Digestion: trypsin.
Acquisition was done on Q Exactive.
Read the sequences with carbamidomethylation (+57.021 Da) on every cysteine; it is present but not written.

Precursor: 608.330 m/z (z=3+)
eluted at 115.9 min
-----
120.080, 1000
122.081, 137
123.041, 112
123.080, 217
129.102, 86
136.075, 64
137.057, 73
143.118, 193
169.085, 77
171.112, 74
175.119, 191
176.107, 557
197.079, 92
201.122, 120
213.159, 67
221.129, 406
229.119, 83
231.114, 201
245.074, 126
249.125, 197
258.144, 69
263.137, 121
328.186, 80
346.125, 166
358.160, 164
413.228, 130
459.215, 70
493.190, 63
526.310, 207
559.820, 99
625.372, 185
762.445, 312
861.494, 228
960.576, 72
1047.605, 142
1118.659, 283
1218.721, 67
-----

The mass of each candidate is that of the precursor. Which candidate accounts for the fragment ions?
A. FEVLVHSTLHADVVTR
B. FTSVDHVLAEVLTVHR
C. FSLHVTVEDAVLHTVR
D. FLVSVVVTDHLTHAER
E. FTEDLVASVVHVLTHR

E
Matched fragment ions of the b and y series: 1 for A, 3 for B, 2 for C, 1 for D and 12 for E.

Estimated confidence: 0.99
Explained peaks:
- F immonium, 120.080
- a2, 221.129
- y6, 762.445
- y10, 1118.659
- y7, 861.494
- y4, 526.310
- b2-H2O, 231.114
- b2, 249.125
- internal-VA-CO, 143.118
- y1, 175.119
- y5, 625.372
- internal-TED, 346.125
- internal-EDL, 358.160
- y9, 1047.605
- y3, 413.228
- internal-DL-CO, 201.122
- y10²⁺, 559.820
- internal-DL, 229.119
- internal-DLV, 328.186
- internal-VA, 171.112
- y8, 960.576
- internal-VAS, 258.144
- internal-LV, 213.159
- b4, 493.190